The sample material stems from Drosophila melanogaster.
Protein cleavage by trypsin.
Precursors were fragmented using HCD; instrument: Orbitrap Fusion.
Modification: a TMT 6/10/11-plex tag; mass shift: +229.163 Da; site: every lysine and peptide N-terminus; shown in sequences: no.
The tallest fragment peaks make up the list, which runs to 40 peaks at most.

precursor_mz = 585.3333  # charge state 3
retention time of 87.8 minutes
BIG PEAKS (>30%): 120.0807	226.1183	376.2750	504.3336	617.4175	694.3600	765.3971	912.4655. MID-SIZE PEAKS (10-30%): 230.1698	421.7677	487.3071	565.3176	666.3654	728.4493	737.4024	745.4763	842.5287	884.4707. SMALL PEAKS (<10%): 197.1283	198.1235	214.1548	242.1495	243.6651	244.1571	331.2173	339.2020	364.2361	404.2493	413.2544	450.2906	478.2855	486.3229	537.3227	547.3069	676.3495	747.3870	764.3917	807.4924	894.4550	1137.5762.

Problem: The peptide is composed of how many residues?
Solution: It has 11 residues.

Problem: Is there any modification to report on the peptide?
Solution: No reportable modification.

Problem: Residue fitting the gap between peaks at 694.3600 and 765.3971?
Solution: That is a gap of 71.0371, so it matches alanine (A) (residue mass 71.0371).

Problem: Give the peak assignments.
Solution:
  376.2750 y1
  504.3336 y2
  617.4175 y3
  745.4763 y4
  842.5287 y5
  421.7677 y5^2
  331.2173 b1
  478.2855 b2
  565.3176 b3
  694.3600 b4
  765.3971 b5
  912.4655 b6
  1137.5762 b8
  486.3229 y2-H2O
  487.3071 y2-NH3
  244.1571 y2-NH3^2
  728.4493 y4-NH3
  413.2544 y5-NH3^2
  547.3069 b3-H2O
  676.3495 b4-H2O
  747.3870 b5-H2O
  894.4550 b6-H2O
  450.2906 a2
  537.3227 a3
  666.3654 a4
  737.4024 a5
  884.4707 a6
  198.1235 internal PQ-CO
  214.1548 internal QL-CO
  226.1183 internal PQ
  242.1495 internal QL
  339.2020 internal PQL
  120.0807 Imm-F
  230.1698 tag ion

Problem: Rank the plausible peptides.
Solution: TFSEAFPQLQK, very high, 99%

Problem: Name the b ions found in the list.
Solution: b1, b2, b3, b4, b5, b6 and b8.

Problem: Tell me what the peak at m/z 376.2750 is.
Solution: m/z 376.2750 corresponds to y1, i.e. the last residue (K), charge 1+.